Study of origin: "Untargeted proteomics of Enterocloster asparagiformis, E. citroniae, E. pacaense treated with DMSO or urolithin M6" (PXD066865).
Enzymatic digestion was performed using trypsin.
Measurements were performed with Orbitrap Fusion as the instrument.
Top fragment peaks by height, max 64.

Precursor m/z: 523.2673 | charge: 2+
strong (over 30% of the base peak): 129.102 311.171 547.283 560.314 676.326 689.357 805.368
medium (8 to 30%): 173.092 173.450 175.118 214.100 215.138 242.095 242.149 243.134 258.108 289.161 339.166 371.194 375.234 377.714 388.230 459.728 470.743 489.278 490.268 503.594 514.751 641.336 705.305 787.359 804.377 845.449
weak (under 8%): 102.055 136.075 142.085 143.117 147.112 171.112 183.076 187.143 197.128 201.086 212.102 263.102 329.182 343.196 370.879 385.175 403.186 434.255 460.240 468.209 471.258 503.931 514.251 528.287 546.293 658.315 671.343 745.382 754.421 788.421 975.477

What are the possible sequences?
EAGVEATVGGR, probability 0.99

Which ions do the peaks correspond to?
y7 = 689.36 | y6 = 560.31 | y5 = 489.28 | y9 = 845.45 | b4-H2O = 339.17 | b3 = 258.11 | y1 = 175.12 | y3 = 289.16 | y4 = 388.23 | parent-NH3 2+ = 514.75 | a2 = 173.09 | y7-H2O = 671.34 | b2-H2O = 183.08 | int ATVG = 329.18 | b2 = 201.09 | a1 = 102.06 | y8 = 788.42 | b5-H2O = 468.21
Likely also present: AGIEEGDTVR (2+, m/z 523.76): b3 = 242.15 | b4 = 371.19 | y3 = 375.23 | y5 = 547.28 | y6 = 676.33 | y7 = 805.37 | y9 = 975.48